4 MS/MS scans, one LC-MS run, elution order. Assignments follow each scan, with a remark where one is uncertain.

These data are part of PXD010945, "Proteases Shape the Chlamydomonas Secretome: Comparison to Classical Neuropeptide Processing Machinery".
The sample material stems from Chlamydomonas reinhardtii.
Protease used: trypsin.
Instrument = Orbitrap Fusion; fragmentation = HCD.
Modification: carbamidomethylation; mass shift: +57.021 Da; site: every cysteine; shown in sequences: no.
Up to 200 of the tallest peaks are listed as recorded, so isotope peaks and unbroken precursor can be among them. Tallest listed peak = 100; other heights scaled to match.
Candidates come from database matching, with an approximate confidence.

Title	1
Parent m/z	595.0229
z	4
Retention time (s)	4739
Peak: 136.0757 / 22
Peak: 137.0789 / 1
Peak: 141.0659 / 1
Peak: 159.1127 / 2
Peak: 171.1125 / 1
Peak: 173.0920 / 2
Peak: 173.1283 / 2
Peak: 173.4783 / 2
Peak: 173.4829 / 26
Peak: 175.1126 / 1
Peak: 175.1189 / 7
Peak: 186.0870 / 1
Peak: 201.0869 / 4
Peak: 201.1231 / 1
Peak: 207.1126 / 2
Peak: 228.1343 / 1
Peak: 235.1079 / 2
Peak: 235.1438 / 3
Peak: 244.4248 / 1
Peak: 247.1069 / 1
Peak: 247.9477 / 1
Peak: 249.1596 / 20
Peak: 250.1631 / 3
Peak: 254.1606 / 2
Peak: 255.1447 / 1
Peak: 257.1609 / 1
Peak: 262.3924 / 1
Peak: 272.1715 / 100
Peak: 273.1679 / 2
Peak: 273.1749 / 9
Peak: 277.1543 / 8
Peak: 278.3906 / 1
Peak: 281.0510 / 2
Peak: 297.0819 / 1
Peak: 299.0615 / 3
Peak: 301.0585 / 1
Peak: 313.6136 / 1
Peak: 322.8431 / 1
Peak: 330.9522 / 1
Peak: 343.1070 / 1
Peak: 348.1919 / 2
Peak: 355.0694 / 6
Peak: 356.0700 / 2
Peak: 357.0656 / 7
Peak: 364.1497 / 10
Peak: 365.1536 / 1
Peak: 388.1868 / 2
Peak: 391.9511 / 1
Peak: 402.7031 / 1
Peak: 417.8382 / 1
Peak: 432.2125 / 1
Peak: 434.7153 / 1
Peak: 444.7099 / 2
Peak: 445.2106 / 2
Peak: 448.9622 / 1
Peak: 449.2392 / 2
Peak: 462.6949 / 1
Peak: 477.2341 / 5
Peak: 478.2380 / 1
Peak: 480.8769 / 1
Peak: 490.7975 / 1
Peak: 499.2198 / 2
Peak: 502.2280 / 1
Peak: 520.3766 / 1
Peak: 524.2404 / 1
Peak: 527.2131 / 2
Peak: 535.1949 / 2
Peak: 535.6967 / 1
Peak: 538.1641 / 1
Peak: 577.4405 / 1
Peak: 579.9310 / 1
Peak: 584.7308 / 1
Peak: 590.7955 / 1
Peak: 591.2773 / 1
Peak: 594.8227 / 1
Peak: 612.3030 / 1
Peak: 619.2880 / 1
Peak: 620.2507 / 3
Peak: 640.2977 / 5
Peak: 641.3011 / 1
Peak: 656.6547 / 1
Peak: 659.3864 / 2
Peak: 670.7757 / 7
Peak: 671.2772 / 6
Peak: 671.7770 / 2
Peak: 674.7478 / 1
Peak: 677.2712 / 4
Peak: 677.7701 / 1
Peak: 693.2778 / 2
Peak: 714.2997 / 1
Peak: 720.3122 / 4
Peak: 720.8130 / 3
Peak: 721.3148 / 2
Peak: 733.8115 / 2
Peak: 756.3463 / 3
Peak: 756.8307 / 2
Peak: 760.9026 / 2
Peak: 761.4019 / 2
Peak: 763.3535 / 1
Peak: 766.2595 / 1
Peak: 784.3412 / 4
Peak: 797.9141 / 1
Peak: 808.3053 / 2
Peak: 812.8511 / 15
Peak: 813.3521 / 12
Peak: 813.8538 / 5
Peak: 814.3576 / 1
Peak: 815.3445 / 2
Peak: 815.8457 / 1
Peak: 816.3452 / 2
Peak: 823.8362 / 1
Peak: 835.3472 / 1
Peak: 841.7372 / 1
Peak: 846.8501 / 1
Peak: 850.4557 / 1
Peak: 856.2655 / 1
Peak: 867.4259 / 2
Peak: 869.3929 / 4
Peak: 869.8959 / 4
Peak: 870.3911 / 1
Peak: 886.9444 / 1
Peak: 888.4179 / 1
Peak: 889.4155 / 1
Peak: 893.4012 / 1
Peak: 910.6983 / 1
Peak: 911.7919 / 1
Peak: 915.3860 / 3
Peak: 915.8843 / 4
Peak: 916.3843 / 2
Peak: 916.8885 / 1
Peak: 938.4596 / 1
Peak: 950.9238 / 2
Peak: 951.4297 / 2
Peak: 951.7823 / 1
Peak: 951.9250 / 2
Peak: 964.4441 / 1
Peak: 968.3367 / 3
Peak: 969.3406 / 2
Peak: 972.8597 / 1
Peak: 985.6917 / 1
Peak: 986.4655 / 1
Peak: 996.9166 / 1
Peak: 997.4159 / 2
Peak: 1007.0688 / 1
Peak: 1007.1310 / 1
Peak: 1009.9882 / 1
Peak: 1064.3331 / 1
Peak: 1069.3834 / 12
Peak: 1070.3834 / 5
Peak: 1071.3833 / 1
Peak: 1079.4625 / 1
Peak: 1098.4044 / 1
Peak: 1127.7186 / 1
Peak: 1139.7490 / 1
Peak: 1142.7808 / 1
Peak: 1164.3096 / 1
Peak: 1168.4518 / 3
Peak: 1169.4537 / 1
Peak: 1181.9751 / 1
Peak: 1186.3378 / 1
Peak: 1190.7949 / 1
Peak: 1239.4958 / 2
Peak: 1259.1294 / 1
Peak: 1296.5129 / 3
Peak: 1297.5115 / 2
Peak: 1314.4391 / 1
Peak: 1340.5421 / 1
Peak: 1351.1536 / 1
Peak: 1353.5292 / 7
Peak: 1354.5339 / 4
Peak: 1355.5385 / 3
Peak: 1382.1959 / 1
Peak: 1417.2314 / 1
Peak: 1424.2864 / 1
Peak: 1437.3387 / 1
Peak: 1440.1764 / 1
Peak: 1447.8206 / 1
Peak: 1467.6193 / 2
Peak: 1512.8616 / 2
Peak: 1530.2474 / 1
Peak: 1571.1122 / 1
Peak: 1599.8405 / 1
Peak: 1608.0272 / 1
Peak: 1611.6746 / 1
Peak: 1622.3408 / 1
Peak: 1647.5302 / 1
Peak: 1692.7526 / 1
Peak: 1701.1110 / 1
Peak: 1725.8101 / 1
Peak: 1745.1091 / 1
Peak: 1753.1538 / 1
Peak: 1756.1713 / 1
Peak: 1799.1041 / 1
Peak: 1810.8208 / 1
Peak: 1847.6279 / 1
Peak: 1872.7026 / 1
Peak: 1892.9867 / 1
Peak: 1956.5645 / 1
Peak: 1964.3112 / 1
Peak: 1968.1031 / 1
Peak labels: y(1) = 175.1189, y(2) = 272.1715, y(5) = 619.2880, y(6) = 756.3463, y(7) = 893.4012, y(8) = 964.4441, y(9) = 1079.4625, y(10) = 1239.4958, y(10)²⁺ = 620.2507, y(11) = 1340.5421, y(11)²⁺ = 670.7757, y(12)²⁺ = 720.3122, y(14)²⁺ = 784.3412, y(15)²⁺ = 812.8511, y(16)²⁺ = 869.3929, y(16)³⁺ = 579.9310, y(17)²⁺ = 950.9238, b(2) = 277.1543, b(3) = 348.1919, b(4) = 477.2341, b(5) = 640.2977, b(8) = 867.4259, b(9) = 938.4596, y(2)-H2O = 254.1606, y(2)-NH3 = 255.1447, a(2) = 249.1596, a(4) = 449.2392, a(5) = 612.3030, int(LG) = 171.1125, int(AE-CO) = 173.0920, int(VT-CO) = 173.1283, int(GGA) = 186.0870, int(AE) = 201.0869, int(VT) = 201.1231, int(YA-CO) = 207.1126, int(LGG) = 228.1343, int(YA) = 235.1079, int(YAE) = 364.1497, int(YAEY) = 527.2131, immonium Y = 136.0757, immonium Y M+1 = 137.0789, a(2) M+1 = 250.1631, y(2) M+1 = 273.1749, int(YAE) M+1 = 365.1536, b(4) M+1 = 478.2380, b(5) M+1 = 641.3011, y(11)²⁺ M+1 = 671.2772, y(11)²⁺ M+2 = 671.7770, y(12)²⁺ M+1 = 720.8130, y(12)²⁺ M+2 = 721.3148, y(15)²⁺ M+1 = 813.3521, y(15)²⁺ M+2 = 813.8538, y(15)²⁺ M+3 = 814.3576, y(16)²⁺ M+1 = 869.8959, y(16)²⁺ M+2 = 870.3911, y(17)²⁺ M+1 = 951.4297, y(17)²⁺ M+2 = 951.9250
Peptide: IYAEYLGGAVTCDAHHMTDPR (0.99)
Modifications: only the fixed ones
Precursor neutral mass: 2376.062 Da
Order not shown by the fragments: I1-Y2, M17-D19

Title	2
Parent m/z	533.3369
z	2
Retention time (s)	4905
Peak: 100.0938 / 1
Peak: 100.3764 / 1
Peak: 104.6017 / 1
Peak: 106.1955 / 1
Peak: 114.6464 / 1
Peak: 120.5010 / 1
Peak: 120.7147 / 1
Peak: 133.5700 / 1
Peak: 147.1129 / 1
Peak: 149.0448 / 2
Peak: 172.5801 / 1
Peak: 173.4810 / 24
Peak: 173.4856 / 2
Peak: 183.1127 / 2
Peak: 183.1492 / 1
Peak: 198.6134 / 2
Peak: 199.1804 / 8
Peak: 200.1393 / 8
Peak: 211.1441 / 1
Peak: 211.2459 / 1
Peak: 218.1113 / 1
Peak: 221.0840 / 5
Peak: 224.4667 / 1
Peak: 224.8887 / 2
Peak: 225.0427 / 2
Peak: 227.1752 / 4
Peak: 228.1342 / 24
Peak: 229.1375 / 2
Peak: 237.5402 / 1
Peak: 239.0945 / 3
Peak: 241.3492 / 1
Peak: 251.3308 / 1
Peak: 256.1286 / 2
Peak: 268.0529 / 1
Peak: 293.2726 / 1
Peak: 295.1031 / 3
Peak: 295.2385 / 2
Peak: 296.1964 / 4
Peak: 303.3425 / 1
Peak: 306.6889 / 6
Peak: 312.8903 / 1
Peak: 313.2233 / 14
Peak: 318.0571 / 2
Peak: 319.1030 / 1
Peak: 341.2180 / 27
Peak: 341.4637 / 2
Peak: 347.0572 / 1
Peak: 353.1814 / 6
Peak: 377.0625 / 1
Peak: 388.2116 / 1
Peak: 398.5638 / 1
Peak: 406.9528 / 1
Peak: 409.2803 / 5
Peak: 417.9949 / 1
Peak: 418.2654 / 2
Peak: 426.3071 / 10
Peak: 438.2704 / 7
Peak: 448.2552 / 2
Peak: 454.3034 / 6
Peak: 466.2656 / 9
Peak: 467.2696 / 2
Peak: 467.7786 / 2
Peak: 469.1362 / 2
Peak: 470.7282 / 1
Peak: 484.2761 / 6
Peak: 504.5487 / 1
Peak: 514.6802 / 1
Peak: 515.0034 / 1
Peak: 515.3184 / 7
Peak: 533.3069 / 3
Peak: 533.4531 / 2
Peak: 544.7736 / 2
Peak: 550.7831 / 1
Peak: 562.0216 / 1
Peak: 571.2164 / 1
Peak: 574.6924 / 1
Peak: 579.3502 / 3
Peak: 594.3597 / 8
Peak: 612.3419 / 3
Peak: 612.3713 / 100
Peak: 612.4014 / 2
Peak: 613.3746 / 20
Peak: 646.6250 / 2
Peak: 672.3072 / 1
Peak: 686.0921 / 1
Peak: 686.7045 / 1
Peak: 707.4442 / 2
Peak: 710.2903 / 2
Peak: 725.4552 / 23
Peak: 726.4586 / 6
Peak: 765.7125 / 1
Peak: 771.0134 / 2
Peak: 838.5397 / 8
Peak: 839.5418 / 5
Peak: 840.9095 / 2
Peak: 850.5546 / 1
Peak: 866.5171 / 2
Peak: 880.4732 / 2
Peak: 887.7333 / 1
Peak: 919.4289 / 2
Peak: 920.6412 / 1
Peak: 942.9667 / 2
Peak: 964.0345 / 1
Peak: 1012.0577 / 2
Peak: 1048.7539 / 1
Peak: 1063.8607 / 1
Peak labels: y(1) = 147.1129, y(4) = 418.2654, y(5) = 515.3184, y(6) = 612.3713, y(6)²⁺ = 306.6889, y(7) = 725.4552, y(8) = 838.5397, b(3) = 228.1342, b(4) = 341.2180, b(5) = 454.3034, y(3)-H2O = 313.2233, y(6)-H2O = 594.3597, y(7)-H2O = 707.4442, a(3) = 200.1393, a(5) = 426.3071, int(LP-CO) = 183.1492, int(IL-CO) = 199.1804, int(LP) = 211.1441, int(IL) = 227.1752, int(PSA) = 256.1286, int(PPSA) = 353.1814, int(PPSAI) = 466.2656, b(3) M+1 = 229.1375, int(PPSAI) M+1 = 467.2696, y(6) M+1 = 613.3746, y(7) M+1 = 726.4586, y(8) M+1 = 839.5418
Peptide: GGILLPPSAIK (0.99)
Modifications: none
Precursor neutral mass: 1064.659 Da
Order not shown by the fragments: G1-I3, S8-I10

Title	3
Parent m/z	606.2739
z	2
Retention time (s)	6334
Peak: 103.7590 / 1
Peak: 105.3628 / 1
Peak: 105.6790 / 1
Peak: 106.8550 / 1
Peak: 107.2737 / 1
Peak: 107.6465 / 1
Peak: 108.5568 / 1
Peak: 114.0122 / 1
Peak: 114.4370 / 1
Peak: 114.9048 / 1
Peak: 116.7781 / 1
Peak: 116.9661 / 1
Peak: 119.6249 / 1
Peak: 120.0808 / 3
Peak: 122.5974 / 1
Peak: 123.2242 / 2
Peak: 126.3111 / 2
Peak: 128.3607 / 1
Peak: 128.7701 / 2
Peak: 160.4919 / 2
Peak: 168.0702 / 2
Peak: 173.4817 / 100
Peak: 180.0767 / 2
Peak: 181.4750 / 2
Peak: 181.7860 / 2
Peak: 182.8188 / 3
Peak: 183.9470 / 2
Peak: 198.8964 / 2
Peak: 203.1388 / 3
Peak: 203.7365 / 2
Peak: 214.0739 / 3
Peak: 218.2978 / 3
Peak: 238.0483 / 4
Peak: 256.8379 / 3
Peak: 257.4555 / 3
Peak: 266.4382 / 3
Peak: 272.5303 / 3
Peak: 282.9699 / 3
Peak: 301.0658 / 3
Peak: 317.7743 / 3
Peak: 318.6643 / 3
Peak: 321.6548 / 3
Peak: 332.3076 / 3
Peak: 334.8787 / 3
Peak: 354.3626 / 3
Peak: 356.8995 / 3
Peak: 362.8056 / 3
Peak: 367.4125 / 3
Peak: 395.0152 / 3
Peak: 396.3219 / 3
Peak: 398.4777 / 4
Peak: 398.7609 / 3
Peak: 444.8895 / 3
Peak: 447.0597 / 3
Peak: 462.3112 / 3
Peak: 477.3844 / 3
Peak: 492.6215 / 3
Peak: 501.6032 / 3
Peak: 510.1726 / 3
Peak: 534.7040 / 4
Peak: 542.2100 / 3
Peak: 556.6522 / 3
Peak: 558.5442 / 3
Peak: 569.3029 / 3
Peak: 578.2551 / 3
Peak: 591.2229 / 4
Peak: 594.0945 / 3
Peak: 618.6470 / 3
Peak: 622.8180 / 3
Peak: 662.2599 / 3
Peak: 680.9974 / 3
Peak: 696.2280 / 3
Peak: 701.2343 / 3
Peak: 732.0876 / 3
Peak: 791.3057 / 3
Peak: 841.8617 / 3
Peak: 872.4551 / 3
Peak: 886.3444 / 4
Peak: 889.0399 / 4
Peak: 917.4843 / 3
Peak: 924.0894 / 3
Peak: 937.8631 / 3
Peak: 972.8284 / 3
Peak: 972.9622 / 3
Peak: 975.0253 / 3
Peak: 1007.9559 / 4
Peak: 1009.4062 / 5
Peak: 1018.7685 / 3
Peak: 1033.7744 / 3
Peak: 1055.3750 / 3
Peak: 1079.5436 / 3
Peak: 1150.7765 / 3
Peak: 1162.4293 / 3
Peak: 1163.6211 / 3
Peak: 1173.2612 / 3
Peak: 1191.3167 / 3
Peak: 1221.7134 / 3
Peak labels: y(2) = 203.1388, b(7) = 791.3057, b(9) = 1009.4062, immonium F = 120.0808
Peptide: AEFPDCAFAIA (0.60) or other (0.40)
Precursor neutral mass: 1210.533 Da

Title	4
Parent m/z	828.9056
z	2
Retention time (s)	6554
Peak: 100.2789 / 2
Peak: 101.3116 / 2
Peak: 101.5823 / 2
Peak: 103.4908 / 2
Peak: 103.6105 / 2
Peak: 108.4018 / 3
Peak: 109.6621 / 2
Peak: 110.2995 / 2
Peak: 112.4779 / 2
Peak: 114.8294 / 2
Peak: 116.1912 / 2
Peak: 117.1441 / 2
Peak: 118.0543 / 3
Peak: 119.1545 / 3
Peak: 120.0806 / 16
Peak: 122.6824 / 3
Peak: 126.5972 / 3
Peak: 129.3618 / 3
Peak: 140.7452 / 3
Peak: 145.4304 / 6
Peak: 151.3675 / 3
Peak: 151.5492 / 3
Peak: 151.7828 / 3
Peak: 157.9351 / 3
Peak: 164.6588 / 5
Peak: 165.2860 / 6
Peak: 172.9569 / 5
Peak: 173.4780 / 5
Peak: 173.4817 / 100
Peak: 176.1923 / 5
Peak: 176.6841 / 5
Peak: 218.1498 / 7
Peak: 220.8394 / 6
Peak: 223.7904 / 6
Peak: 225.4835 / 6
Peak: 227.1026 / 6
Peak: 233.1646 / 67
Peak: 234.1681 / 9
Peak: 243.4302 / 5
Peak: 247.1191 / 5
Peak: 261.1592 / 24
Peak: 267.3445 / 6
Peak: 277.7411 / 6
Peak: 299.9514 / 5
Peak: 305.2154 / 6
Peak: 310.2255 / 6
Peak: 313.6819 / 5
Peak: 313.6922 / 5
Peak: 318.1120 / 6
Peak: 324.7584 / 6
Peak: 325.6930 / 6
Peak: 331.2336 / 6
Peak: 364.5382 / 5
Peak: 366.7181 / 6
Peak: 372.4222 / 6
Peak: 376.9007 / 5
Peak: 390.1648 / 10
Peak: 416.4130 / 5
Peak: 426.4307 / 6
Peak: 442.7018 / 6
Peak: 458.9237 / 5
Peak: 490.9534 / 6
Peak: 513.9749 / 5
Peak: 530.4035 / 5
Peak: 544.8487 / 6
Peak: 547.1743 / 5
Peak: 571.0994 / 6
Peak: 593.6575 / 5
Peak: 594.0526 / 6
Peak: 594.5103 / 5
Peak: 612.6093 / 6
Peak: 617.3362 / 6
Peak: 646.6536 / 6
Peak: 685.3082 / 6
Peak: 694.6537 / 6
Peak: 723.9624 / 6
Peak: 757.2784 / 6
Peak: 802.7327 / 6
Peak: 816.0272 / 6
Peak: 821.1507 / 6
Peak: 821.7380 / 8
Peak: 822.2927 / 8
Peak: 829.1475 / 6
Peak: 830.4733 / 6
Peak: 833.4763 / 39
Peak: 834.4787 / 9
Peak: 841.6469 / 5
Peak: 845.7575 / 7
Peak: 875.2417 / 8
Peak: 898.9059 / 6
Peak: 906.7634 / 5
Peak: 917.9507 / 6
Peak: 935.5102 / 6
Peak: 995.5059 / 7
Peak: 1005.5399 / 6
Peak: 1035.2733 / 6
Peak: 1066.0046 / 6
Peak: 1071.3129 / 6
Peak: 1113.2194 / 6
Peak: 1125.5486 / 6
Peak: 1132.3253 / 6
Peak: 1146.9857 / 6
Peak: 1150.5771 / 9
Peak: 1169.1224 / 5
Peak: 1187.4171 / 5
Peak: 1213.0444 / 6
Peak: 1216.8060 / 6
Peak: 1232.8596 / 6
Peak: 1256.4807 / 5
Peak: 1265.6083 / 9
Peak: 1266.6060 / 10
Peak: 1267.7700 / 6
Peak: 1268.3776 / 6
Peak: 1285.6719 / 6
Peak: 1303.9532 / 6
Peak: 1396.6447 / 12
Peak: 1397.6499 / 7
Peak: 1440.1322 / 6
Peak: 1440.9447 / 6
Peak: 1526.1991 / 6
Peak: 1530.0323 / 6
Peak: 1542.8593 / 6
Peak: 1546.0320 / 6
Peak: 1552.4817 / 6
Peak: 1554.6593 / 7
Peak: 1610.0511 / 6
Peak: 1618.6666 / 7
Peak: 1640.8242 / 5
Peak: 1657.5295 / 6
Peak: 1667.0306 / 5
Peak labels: y(2) = 218.1498, y(3) = 331.2336, y(7) = 833.4763, y(10) = 1150.5771, y(11) = 1265.6083, y(12) = 1396.6447, b(2) = 261.1592, a(2) = 233.1646, int(GEM) = 318.1120, int(PEY) = 390.1648, immonium F = 120.0806, a(2) M+1 = 234.1681, y(7) M+1 = 834.4787, y(11) M+1 = 1266.6060, y(12) M+1 = 1397.6499
Peptide: FIMDGEMPEYLLAK (0.90)
Modifications: none
Precursor neutral mass: 1655.797 Da
Order not shown by the fragments: F1-I2, G5-M7, P8-L11, A13-K14